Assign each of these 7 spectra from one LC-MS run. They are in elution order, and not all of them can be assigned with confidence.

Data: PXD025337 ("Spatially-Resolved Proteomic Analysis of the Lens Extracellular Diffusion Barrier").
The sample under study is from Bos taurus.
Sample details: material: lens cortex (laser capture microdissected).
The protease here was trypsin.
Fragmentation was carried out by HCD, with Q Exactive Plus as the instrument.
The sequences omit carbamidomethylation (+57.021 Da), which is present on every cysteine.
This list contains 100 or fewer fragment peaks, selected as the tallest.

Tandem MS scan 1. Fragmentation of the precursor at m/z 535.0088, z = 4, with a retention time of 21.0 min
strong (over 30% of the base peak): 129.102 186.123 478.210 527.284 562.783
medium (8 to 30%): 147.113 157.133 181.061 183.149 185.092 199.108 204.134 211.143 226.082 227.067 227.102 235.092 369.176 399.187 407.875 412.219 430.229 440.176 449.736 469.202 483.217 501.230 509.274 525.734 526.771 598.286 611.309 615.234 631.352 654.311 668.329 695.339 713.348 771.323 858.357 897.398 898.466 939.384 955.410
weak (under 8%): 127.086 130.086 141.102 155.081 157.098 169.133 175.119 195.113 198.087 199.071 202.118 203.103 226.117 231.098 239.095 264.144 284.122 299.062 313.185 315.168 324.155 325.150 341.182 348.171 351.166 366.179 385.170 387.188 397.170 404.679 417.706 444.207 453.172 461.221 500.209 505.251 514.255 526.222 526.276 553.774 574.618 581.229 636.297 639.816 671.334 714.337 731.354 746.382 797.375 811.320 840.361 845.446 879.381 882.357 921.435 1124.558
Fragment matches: y1 +K at 147.113, y2 +G at 204.134, y4 +PE at 430.229, y5 +P at 527.284, y5++ at 264.144, y7 +GE at 713.348, y9 +GK at 898.466, y9++ at 449.736, y10++ +E at 514.255, y11 +P at 1124.558, y11++ at 562.783, y12++ +P at 611.309, y12+++ at 407.875, y13++ +G at 639.816, y14++ +G at 668.329, y16++ +EE at 797.375, y17+++ +K at 574.618, y1-H2O at 129.102, y1-NH3 at 130.086, y2-H2O at 186.123, y3-H2O at 315.168, y4-H2O at 412.219, y5-H2O at 509.274, y7-H2O at 695.339, y7-H2O++ at 348.171, y10-H2O++ at 505.251, y11-H2O++ at 553.774, b2-H2O at 227.067, b4-H2O at 397.170, b6-H2O at 654.311, b8-H2O at 840.361, b9-H2O at 897.398, internal PEG at 284.122, internal PPE at 324.155, internal KEE-H2O at 369.176, internal KEE at 387.188, internal KEEG at 444.207, internal PEGKGE at 598.286
ID: EDGLKEEGGPPEGKGEPPEGK via the M+1 peak
Confidence in the match: 0.99
Alternative assignments: -
Bond coverage: 13 of 20; Taxon: Bos taurus

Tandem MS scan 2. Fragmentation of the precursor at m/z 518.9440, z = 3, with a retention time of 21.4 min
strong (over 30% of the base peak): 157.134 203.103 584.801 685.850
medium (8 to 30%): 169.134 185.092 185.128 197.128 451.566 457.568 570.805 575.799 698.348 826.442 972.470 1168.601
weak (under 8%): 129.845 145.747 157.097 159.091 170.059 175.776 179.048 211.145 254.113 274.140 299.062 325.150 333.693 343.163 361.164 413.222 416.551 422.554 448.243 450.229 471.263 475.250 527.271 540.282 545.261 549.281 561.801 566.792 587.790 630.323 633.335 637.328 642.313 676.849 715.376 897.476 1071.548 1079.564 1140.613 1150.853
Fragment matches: y2 +PS at 203.103, y3 +A at 274.140, y6 +PSS at 545.261, y11++ at 587.790, y12++ +V at 637.328, y13++ +P at 685.850, y13+++ at 457.568, b2 +AI at 185.128, y2-H2O at 185.092, y4-H2O at 343.163, a2 at 157.134, internal PV-CO at 169.134, internal PV at 197.128, internal IP at 211.145, internal PVSREE at 698.348
ID: AIPVSREEKPSSAPS
Confidence in the match: 0.90
Alternative assignments: -
Bond coverage: 6 of 14; Taxon: Bos taurus

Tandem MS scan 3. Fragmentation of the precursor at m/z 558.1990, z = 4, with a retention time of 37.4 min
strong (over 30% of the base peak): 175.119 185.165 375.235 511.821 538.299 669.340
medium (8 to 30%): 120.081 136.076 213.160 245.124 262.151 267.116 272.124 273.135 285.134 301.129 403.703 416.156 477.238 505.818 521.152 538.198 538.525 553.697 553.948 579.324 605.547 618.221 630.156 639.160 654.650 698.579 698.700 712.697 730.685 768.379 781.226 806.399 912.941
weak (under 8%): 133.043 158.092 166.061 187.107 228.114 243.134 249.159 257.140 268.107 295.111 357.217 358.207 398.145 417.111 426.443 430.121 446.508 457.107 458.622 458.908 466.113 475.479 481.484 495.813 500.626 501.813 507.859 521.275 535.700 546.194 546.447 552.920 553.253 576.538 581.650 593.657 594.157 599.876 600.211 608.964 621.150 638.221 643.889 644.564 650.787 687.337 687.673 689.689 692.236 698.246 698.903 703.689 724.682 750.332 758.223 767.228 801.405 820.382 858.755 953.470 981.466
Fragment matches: y1 +R at 175.119, y2 +S at 262.151, y3 +L at 375.235, y4 +Y at 538.299, y5 +M at 669.340, y6 +H at 806.399, y6++ at 403.703, y7 +F at 953.470, y7++ at 477.238, y12+++ at 538.198, y13+++ +D at 576.538, y14+++ +S at 605.547, y15+++ +D at 643.889, y16+++ +Y at 698.246, b2 +HY at 301.129, b3 +D at 416.156, b5 +SD at 618.221, b7++ +CD(ca) at 466.113, b9++ +CA at 581.650, b10++ +D at 639.160, b11++ +F at 712.697, b12++ +H at 781.226, b12+++ at 521.152, y1-NH3 at 158.092, y2-NH3 at 245.124, y3-NH3 at 358.207, y4-NH3 at 521.275, b3-H2O at 398.145, b5-H2O at 600.211, b7-H2O++ at 457.107, b10-H2O++ at 630.156, b11-H2O++ at 703.689, a2 at 273.135, parent-H2O++++ at 553.697, parent-NH3++++ at 553.948, internal FH-CO at 257.140, internal MY-CO at 267.116, internal FH at 285.134, internal MY at 295.111, Imm-F at 120.081, Imm-C(cam) at 133.043, Imm-Y at 136.076, y16+++ isotope at 698.579
ID: HYDSDCDCADFHMYLSR with a calcium ion in place of two protons (+37.947 Da); the site is not settled
Confidence in the match: 0.90
Alternative assignments: -
Taxon: Bos taurus

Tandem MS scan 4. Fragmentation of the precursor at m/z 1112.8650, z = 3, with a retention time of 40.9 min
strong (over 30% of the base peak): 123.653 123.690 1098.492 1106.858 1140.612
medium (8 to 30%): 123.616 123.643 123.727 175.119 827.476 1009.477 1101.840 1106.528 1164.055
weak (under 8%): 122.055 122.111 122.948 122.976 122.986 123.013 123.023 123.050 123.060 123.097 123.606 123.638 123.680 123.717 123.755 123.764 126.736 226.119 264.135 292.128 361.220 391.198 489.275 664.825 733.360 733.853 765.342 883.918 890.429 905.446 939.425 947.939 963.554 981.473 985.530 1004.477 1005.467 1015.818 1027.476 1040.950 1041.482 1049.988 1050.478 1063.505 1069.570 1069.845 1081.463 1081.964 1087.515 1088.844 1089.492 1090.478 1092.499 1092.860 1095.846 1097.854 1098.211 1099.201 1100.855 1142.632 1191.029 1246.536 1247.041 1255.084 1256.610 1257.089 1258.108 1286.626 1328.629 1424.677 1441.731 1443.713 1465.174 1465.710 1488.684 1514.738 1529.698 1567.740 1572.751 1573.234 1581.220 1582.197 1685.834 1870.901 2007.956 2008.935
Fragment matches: y1 +R at 175.119, y3 +SV at 361.220, y4 +Q at 489.275, y7 +PQL at 827.476, y9 +NQ at 1069.570, y10 +A at 1140.612, y12 +WD at 1441.731, y15 +WNE at 1870.901, y16 +H at 2007.956, y16++ at 1004.477, y18++ +YR at 1164.055, y20++ +GE at 1257.089, y25+++ at 1069.845, b2 +QY at 292.128, b3 +V at 391.198, b8 at 1009.477, b10 +YR at 1328.629, b10++ at 664.825, b11 +H at 1465.710, b11++ at 733.360, b14++ +WNE at 947.939, b16++ +WD at 1098.492, b18++ +AN at 1191.029, b25++ at 1581.220, y12-NH3 at 1424.677, b14-NH3++ at 939.425, b16-H2O++ at 1089.492, b19-NH3++ at 1246.536, a2 at 264.135, parent-H2O+++ at 1106.528, parent-NH3+++ at 1106.858, internal QP at 226.119, b19-NH3++ isotope at 1247.041
ID: QYVFERGEYRHWNEWDANQPQLQSVR via the M+1 peak
Confidence in the match: 0.99
Alternative assignments: -
Bond coverage: 15 of 25; Taxon: Bos taurus

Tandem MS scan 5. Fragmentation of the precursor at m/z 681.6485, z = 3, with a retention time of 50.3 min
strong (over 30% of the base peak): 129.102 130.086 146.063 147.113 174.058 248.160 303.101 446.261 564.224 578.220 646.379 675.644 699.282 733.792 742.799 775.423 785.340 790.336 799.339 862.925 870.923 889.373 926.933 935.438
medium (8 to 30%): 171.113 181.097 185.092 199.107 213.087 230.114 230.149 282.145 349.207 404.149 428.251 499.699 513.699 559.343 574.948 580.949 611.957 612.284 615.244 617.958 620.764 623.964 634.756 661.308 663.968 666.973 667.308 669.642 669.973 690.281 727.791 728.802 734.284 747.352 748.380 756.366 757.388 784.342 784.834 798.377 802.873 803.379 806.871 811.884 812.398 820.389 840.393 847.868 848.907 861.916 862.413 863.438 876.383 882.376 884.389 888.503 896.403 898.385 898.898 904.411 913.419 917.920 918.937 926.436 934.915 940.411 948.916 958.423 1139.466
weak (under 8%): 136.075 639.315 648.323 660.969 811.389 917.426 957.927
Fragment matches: y1 +K at 147.113, y2 +T at 248.160, y3 +T at 349.207, y4 +P at 446.261, y5 +L at 559.343, y6 +S at 646.379, y7 +E at 775.423, y8 +L at 888.503, y1-H2O at 129.102, y1-NH3 at 130.086, y2-H2O at 230.149, y4-H2O at 428.251, parent-H2O+++ at 675.644
ID: METQT(ph)VQQELESLPTTK
Confidence in the match: 0.70
Alternative assignments: MET(ph)QTVQQELESLPTTK (0.30)
Taxon: Bos taurus

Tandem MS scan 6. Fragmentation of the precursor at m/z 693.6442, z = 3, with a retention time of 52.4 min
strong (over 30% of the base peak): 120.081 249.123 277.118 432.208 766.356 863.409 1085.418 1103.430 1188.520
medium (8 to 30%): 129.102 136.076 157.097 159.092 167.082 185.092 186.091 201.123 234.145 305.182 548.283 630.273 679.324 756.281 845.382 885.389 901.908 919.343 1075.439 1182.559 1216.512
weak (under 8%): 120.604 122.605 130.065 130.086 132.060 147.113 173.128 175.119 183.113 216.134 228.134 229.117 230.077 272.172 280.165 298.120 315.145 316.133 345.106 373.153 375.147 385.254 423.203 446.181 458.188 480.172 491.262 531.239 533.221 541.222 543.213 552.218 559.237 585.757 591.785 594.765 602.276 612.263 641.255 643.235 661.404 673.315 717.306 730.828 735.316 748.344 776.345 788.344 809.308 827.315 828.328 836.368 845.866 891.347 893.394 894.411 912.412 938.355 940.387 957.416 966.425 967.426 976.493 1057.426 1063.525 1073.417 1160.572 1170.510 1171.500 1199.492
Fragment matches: y1 +K at 147.113, y2 +S at 234.145, y3 +A at 305.182, y4 +W at 491.262, y5 +G at 548.283, y6 +M at 679.324, y7 +S at 766.356, y8 +P at 863.409, y8++ at 432.208, y9 +L at 976.493, y10 +S at 1063.525, y11 +P at 1160.572, y13++ +D(na)Y at 730.828, y14++ +D at 788.344, y16++ +LN at 901.908, y17++ +E at 966.425, b2 +FE at 277.118, b6 at 756.281, b7 +Y at 919.343, b9 +PS at 1103.430, b10 +L at 1216.512, y1-H2O at 129.102, y1-NH3 at 130.086, y2-H2O at 216.134, y7-H2O at 748.344, y8-H2O++ at 423.203, y16-NH3++ at 893.394, y17-H2O++ at 957.416, b9-H2O at 1085.418, b10-NH3 at 1199.492, a2 at 249.123, a7 at 891.347, a9 at 1075.439, a10 at 1188.520, internal PS-CO at 157.097, internal PS-H2O at 167.082, internal SL-CO at 173.128, internal SL-H2O at 183.113, internal PS at 185.092, internal SL at 201.123, internal LN at 228.134, internal ND at 230.077, internal PSM-H2O at 298.120, internal GWA at 315.145, internal PSM at 316.133, internal PSMG at 373.153, internal MGW at 375.147, internal LNDD(na) at 480.172, internal PSMGW at 559.237, internal PSMGWA at 630.273, Imm-F at 120.081, Imm-Y at 136.076, Imm-W at 159.092
ID: FELNDDYPSLPSMGWASK with a sodium ion in place of a proton (+21.982 Da) (unlocalised)
Confidence in the match: 0.90
Alternative assignments: -
Taxon: Bos taurus

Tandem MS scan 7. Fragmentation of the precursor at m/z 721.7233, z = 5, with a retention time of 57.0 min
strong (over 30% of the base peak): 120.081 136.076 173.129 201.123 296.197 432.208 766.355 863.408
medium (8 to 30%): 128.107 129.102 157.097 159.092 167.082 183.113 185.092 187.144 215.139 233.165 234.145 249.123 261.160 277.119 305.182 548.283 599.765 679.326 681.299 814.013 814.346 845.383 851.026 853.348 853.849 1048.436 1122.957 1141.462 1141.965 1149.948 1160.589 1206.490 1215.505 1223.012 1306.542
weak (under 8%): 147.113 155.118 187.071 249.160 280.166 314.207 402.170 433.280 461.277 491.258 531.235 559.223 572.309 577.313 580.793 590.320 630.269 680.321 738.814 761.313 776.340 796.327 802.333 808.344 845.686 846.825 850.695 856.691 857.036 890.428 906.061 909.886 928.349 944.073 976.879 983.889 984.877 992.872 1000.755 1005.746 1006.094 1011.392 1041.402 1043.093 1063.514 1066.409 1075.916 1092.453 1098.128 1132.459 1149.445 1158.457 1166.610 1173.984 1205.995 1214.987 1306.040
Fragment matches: y1 +K at 147.113, y2 +S at 234.145, y3 +A at 305.182, y4 +W at 491.258, y5 +G at 548.283, y6 +M at 679.326, y7 +S at 766.355, y8 +P at 863.408, y8++ at 432.208, y10 +SL at 1063.514, y11 +P at 1160.589, y11++ at 580.793, y13++ +D(k)Y at 738.814, y14++ +D at 796.327, y15++ +N at 853.348, y16++ +L at 909.886, y21+++ at 814.013, y22+++ +Q at 856.691, y26+++ at 1005.746, b2 +VT at 201.123, b3 +L at 314.207, b4 +F at 461.277, b5 +E at 590.320, b8 +GEN at 890.428, b19++ at 1141.462, b20++ +Y at 1223.012, y1-H2O at 129.102, y8-H2O at 845.383, b2-H2O at 183.113, b3-H2O at 296.197, b5-H2O at 572.309, b19-H2O++ at 1132.459, b22-H2O++ at 1306.040, b22-NH3++ at 1306.542, a2 at 173.129, a4 at 433.280, internal PS-CO at 157.097, internal PS-H2O at 167.082, internal PS at 185.092, internal EG at 187.071, internal TL-CO at 187.144, internal TL at 215.139, internal LF-CO at 233.165, internal FE-CO at 249.123, internal LF at 261.160, internal FE at 277.119, internal PSMGWA at 630.269, Imm-F at 120.081, Imm-Y at 136.076, Imm-W at 159.092, y21+++ isotope at 814.346, y15++ isotope at 853.849, b19++ isotope at 1141.965
ID: VTLFEGENFQGCKFELNDDYPSLPSMGWASK plus a potassium ion in place of a proton (+37.956 Da), site not determined
Confidence in the match: 0.90
Alternative assignments: -
Taxon: Bos taurus